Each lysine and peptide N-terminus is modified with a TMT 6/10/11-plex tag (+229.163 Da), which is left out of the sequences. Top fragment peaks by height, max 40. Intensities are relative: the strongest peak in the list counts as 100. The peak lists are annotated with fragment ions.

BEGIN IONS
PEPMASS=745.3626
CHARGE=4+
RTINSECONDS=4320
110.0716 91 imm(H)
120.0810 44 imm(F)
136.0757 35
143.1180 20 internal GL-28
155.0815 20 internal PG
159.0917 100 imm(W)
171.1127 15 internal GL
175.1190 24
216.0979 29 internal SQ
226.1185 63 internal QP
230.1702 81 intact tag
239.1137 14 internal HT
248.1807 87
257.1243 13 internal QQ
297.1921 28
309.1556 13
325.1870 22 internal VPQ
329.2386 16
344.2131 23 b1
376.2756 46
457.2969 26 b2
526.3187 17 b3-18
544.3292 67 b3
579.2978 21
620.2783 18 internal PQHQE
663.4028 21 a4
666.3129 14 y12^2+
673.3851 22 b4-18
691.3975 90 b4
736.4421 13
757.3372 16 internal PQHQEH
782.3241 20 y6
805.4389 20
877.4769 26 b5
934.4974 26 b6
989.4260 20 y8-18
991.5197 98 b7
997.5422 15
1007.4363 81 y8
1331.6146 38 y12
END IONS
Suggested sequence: NLSFWGGLEASQQPGAVPQHQEHTM 90%
PTMs: only the fixed ones
Elemental formula: C128[13C]4H197N36[15N]O40S
Monoisotopic mass: 2977.4344 Da
Mass error: -4.4 ppm
Explained intensity: 78%
Bond coverage: 10 of 24
Protein match: Voltage-dependent L-type calcium channel subunit beta-1 (CACNB1, A0A9L0RDJ8)
Residues: 473-497
Species: Equus caballus
Observed mass: 2977.421 Da
Order taken from the database: L8-Q13, P14-V17, P18-Q19, H20-M25

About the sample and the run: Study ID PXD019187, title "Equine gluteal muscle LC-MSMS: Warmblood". This one is from Equus caballus. Snap-frozen gluteal muscle in RIPA buffer; FASP trypsin digest; C18 desalting; TMT10 labelling, pooled; OFFGEL fractionation into 12 fractions; EASY-nLC 1200 C18 nano-LC; Q Exactive HF-X, top 20 HCD. Experimental condition: strain: Warmblood; material: gluteus medius muscle; mixed groups: myofibrillar myopathy and control horses in one TMT10 set; extract: RIPA buffer protein extract, tryptic peptides. The proteins underwent trypsin digestion.